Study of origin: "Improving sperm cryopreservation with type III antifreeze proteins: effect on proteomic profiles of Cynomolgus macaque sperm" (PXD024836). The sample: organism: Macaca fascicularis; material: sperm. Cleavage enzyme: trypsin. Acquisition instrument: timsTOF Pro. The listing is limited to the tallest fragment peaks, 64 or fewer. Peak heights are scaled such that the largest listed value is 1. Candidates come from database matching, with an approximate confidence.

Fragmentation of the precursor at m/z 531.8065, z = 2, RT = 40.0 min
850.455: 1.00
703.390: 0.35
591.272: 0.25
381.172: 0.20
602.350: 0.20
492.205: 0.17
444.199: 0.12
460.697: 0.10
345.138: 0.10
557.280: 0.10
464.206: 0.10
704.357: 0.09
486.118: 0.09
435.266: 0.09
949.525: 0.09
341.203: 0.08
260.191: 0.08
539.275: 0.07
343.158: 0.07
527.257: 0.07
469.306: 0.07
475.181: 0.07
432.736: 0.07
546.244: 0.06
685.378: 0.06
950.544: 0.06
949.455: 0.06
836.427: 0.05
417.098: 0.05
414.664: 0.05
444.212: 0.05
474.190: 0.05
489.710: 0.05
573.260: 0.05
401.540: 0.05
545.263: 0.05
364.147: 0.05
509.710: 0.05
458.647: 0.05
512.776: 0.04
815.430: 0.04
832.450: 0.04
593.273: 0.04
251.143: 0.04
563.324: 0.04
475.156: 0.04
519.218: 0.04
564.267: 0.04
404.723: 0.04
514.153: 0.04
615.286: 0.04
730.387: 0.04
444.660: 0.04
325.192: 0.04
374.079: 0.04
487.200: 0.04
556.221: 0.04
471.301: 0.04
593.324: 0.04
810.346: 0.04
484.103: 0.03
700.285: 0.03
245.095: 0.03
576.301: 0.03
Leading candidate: LVFTDQVLK
Reliability: likely
Runners-up: IVFTDQVLK (long shot)
I/L variants: identical fragment masses.
Neutral mass: 1061.598 Da
Annotation, taking the likeliest candidate:
ion	m/z
y2+	260.191
internal DQV	343.158
internal TDQ	345.138
internal FTD	364.147
y4-H2O+	469.306
internal FTDQ	492.205
b5+	576.301
y5+	602.350
y6-H2O+	685.378
y6+	703.390
b6+	704.357
y7-H2O+	832.450
y7+	850.455
y8+	949.525